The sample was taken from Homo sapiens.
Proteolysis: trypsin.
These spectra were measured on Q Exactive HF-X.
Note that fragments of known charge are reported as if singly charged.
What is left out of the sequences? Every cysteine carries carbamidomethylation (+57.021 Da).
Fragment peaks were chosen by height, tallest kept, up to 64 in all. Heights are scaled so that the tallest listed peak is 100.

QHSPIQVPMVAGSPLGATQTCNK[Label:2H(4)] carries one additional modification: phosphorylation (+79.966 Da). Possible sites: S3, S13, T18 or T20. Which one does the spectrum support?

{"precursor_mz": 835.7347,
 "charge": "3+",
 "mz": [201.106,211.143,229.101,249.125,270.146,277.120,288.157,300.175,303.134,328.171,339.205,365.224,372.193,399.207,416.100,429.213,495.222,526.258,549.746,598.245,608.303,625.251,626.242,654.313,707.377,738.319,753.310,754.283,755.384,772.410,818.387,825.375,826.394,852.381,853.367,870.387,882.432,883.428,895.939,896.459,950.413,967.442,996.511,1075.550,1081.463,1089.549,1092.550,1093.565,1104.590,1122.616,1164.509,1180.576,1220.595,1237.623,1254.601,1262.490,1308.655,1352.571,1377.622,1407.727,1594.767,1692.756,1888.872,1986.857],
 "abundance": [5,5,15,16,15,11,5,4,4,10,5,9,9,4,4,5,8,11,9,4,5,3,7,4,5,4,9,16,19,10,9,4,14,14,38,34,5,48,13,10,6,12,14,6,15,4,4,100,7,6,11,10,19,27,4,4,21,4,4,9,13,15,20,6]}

Agreement with b7 at 870.387, y12 at 1237.623 and y13 at 1308.655 is found for S3 but not for S13. ion(s): b7 at 870.387, y8 at 883.428 and y10 at 1093.565 | fits: S3 | does not fit: T18. For b7 at 870.387, y8 at 883.428 and y10 at 1093.565, S3 gives a match and placement on T20 gives none. The site is S3: QHS[Phospho]PIQVPMVAGSPLGATQTCNK[Label:2H(4)].

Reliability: almost certain, 99%
Assigned peaks:
- y10, 1093.565
- y8, 883.428
- b7-NH3, 853.367
- b7, 870.387
- y12, 1237.623
- y13, 1308.655
- y12-NH3, 1220.595
- b6-NH3, 754.283
- internal PM, 229.101
- b9-NH3, 1081.463
- y7, 826.394
- b7-H2O, 852.381
- y9, 996.511
- b8, 967.442
- y4, 526.258
- b7-H3PO4, 772.410
- internal VPM, 328.171
- b9++, 549.746
- b6-H2O, 753.310
- y14, 1407.727
- b5-NH3, 626.242
- y10-H2O, 1075.550
- b8-NH3, 950.413
- internal PI, 211.143
- internal PM-CO, 201.106
- internal PIQ, 339.205
- y5, 654.313
- internal PMVA, 399.207
- b3-NH3, 416.100
- b5-H2O, 625.251